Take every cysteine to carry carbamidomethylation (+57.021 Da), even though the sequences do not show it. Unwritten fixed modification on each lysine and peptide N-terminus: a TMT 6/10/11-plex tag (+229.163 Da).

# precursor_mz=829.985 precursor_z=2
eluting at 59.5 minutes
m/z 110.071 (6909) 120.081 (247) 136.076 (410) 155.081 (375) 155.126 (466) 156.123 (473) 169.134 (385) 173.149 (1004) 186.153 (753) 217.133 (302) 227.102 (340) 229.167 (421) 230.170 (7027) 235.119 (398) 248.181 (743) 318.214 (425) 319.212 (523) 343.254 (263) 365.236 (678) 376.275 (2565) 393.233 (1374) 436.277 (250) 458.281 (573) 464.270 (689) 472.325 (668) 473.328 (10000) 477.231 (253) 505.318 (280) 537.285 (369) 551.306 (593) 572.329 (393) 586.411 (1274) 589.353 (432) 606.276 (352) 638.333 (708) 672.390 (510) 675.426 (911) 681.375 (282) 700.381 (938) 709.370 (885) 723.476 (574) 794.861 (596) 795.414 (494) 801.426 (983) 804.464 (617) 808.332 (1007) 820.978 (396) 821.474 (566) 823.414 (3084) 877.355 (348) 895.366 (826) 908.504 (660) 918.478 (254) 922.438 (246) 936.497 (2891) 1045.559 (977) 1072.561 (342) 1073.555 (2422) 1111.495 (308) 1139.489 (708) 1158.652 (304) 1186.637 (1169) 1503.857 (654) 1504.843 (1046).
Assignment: YASSANLHLPK
Confidence in the match: 99%
Monoisotopic mass: 1657.9557 Da
Share of listed intensity explained: 70%
Bond coverage: 10 of 10
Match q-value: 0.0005
Organism: Bos taurus
Neutral mass: 1657.955 Da
Peak annotations: y2 = 473.33 | whole tag = 230.17 | immonium H = 110.07 | b6 = 823.41 | b7 = 936.50 | y1 = 376.28 | b8 = 1073.56 | b1 = 393.23 | y3 = 586.41 | b9 = 1186.64 | a8 = 1045.56 | b5 = 709.37 | b4 = 638.33 | b2 = 464.27 | a1 = 365.24 | a7 = 908.50 | b3 = 551.31 | y4 = 723.48 | precursor-NH3++ = 821.47 | a6 = 795.41 | immonium Y = 136.08 | precursor-H2O++ = 820.98 | b8++ = 537.29 | a5 = 681.38 | b7-H2O = 918.48 | a2 = 436.28

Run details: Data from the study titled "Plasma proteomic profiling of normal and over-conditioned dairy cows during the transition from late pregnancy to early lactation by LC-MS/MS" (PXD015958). The sample originates from Bos taurus. Experimental condition: strain: Holstein; material: blood plasma. The proteins were cleaved with trypsin. The instrument in this experiment was Q Exactive Plus.